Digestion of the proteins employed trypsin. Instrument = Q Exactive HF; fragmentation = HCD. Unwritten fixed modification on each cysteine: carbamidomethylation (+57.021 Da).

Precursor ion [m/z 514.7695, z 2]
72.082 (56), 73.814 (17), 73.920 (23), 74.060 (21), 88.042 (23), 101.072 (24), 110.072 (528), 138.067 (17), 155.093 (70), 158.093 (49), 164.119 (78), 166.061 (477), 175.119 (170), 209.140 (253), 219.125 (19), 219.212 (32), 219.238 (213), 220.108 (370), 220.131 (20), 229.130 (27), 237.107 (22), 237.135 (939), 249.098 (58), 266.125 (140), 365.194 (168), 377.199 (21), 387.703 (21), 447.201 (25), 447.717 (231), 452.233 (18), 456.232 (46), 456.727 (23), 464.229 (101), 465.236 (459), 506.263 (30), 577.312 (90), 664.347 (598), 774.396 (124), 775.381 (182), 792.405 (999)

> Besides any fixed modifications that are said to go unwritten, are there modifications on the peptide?
No modification to report.

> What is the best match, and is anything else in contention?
{"VHQSISMAR": "very strong, 99%"}

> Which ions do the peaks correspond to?
72.082 = immonium V | 101.072 = immonium Q | 110.072 = immonium H | 158.093 = y1-NH3+ | 175.119 = y1+ | 209.140 = a2+ | 219.125 = b2-H2O+ | 229.130 = y2-NH3+ | 237.135 = b2+ | 266.125 = internal HQ | 365.194 = b3+ | 377.199 = y3+ | 387.703 = y7-H2O++ | 447.201 = y4-NH3+ | 456.232 = y8-H2O++ | 464.229 = y4+ | 465.236 = y8++ | 577.312 = y5+ | 664.347 = y6+ | 774.396 = y7-H2O+ | 775.381 = y7-NH3+ | 792.405 = y7+